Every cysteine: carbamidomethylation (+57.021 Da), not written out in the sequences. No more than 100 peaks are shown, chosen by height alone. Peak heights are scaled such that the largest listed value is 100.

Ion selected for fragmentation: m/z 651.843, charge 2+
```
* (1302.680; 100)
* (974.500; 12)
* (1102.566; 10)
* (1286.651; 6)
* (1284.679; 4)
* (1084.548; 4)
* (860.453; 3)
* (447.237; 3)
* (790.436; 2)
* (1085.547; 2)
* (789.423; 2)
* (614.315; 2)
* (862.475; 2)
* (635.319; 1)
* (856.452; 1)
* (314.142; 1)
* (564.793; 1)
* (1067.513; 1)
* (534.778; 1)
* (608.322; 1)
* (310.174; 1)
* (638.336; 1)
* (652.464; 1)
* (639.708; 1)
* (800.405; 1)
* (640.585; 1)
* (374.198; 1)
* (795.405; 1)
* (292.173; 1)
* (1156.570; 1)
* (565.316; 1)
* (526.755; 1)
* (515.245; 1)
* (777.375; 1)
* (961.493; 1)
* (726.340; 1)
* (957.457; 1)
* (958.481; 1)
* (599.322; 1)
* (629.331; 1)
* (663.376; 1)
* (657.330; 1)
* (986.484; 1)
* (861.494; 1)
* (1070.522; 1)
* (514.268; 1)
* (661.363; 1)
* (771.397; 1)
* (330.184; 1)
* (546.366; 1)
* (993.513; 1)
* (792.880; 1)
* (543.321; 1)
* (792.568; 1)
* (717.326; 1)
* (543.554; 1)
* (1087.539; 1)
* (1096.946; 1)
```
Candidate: SLQNAQK(+86.04)HYK
Estimated confidence: 85%
Runners-up: none found
Modified residues: hydroxyisobutyrylation on K7; Calculated monoisotopic mass: 1301.6728 Da; Cleavages seen: 9 of 9; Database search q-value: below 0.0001; Protein match: Structural maintenance of chromosomes protein 1A (Smc1a, Q9CU62); Organism: Mus musculus; Observed mass: 1301.671 Da
Peak labels: 310.174 [y2]; 447.237 [y3]; 514.268 [b5]; 608.322 [y9 2+]; 661.363 [y4]; 789.423 [y5]; 856.452 [b7]; 860.453 [y6]; 957.457 [y7-NH3]; 974.500 [y7]; 993.513 [b8]; 1102.566 [y8]; 1156.570 [b9]; 1302.680 [precursor]

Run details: In terms of species, the sample is from Mus musculus. Conditions of this sample: material: kidney. For digestion, trypsin was used. Source instrument: timsTOF Pro. Processing: isotope clusters collapsed and converted to charge 1; other peaks left as measured.